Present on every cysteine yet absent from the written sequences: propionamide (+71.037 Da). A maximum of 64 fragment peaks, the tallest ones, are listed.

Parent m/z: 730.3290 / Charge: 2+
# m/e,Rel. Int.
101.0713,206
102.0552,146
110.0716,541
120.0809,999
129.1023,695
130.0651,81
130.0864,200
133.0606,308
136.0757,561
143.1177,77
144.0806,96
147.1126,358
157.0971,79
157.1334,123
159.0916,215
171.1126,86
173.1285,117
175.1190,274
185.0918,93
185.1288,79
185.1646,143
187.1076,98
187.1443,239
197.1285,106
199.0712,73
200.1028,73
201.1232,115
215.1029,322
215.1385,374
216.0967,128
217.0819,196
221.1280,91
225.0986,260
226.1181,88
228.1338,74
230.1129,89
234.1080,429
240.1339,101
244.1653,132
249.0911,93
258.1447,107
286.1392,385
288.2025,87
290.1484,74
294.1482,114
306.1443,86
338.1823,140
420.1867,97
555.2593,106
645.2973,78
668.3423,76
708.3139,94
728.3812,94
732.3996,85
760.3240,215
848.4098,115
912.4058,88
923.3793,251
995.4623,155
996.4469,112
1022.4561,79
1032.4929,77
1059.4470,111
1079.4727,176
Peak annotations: 110.07: immonium H; 120.08: immonium F; 133.06: y1; 136.08: immonium Y; 216.10: y2-H2O; 217.08: y2-NH3; 225.10: b2; 234.11: y2; 240.13: internal LSG-H2O; 258.14: internal LSG; 306.14: internal GFT; 338.18: b3; 420.19: y4-H2O; 645.30: b6; 760.32: b7; 923.38: b8; 1022.46: b9; 1079.47: b10
Match: SHLSGYDYVGFTN
Estimated confidence: firm, 99%
Lower-ranked matches: none
PTMs: none; Monoisotopic mass: 1458.6416 Da; Explained intensity: 41%; Bonds covered: 9 of 12; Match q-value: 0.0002; Measured neutral mass: 1458.643 Da; Termini: one end was not made by the enzyme

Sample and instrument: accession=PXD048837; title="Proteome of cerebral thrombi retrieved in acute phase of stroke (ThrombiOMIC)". This one is from Homo sapiens. Sample conditions: material: cerebral thrombus; clinical group: acute ischemic stroke with large vessel occlusion; treatment: mechanical thrombectomy; extract: gel portion 130-40 kDa, in-gel tryptic digest. Proteolytic enzyme: trypsin. Fragment spectra were generated by HCD and measured on Q Exactive.